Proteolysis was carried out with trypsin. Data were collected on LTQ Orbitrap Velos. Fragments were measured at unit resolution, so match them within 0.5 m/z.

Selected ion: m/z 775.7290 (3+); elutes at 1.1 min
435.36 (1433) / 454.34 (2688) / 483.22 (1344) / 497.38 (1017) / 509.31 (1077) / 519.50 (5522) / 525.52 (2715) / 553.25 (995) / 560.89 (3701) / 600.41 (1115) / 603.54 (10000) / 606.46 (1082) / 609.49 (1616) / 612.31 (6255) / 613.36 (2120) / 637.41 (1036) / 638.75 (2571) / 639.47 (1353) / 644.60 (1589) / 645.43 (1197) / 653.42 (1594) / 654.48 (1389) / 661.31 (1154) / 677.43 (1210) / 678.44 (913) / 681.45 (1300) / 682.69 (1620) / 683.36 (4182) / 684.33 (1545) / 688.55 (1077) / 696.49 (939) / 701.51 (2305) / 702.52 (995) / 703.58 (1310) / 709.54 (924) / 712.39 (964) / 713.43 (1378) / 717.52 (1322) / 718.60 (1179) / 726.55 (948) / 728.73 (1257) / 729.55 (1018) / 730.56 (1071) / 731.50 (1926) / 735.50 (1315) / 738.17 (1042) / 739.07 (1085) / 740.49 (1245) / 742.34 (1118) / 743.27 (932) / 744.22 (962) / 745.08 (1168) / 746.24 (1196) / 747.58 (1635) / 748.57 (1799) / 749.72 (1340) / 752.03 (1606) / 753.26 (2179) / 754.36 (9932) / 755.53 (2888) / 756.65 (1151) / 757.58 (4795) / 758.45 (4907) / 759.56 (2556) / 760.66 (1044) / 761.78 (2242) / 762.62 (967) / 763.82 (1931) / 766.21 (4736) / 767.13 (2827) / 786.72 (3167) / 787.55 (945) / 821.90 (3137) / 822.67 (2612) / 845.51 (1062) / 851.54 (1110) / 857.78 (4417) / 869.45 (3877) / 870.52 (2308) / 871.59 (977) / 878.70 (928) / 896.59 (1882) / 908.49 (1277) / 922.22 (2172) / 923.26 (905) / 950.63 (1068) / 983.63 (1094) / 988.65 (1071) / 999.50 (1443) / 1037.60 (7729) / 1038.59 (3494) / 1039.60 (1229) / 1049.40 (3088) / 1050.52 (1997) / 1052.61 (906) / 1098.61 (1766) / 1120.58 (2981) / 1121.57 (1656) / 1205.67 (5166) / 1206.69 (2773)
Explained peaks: -
Likeliest peptide: no peptide assigned
Measured neutral mass: 2324.165 Da